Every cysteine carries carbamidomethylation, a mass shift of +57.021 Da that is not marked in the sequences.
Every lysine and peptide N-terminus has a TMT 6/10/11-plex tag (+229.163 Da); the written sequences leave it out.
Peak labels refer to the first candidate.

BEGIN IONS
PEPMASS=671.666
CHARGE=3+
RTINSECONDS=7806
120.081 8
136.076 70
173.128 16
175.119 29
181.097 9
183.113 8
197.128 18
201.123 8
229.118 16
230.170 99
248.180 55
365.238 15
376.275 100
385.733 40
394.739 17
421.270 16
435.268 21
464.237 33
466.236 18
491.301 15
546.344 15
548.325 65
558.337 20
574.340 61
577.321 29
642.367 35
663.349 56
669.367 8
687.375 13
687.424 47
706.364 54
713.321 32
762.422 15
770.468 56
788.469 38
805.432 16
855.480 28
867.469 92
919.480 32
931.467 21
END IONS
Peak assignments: 175.12 y1 +R, 558.34 y5, 687.38 y6 +E, 931.47 y8 +PM(+15.99), 466.24 y8(2+), 464.24 b2 +SM(+15.99), 577.32 b3 +L, 706.36 b4 +E, 805.43 b5 +V, 919.48 b6 +N, 669.37 y6-H2O, 867.47 y8-CH4SO, 642.37 b4-CH4SO, 855.48 b6-CH4SO, 136.08 imm(Y), 230.17 tag ion
Best hit: SM(+15.99)LEVNYPM(+15.99)ENGIVR [0.90]
Modifications: oxidation on M2 and oxidation on M9 | Theoretical neutral mass: 2011.9910 Da | Matched intensity: 44% | Protein: Actin-related protein 2 (ACTR2, P61160) | Location: 66-80 | Taxon: Homo sapiens | Order taken from the database: S1-M2, P8-M9, N11-V14

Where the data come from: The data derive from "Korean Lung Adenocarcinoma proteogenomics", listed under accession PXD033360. The sample was obtained from Homo sapiens. Experimental condition: material: lung tissue; clinical group: never-smoker lung adenocarcinoma without EGFR or ALK alteration; extract: tryptic peptides, high-pH reversed-phase fraction, global proteome; fraction: 3. Digestion of the proteins employed trypsin. MS2 spectra: HCD, acquired on Q Exactive.